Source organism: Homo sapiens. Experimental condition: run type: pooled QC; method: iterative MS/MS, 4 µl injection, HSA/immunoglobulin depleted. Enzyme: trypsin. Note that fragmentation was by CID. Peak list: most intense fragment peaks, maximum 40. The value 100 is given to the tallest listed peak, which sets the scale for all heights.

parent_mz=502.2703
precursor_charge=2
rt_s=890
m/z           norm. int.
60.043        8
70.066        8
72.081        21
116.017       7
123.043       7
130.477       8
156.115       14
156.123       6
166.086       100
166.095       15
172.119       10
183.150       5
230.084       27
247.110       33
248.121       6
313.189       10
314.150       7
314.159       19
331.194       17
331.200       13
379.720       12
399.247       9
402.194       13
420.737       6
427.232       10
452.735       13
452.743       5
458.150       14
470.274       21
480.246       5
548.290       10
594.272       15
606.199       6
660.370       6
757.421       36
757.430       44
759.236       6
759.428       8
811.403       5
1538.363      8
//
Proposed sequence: VM(+15.99)PICLPSK
Conf.: 99%
Precursor error: +1.8 ppm; Intensity explained: 26%; Backbone bonds with an ion: 4 of 8; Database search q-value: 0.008; Order not fixed by the main ion series: I4-L6, P7-K9
Assignments: 70.066 immonium P; 72.081 immonium V; 247.110 b2; 313.189 y3-H2O; 331.200 y3; 420.737 y8-CH4SO++; 452.735 y8++; 660.370 y6; 757.430 y7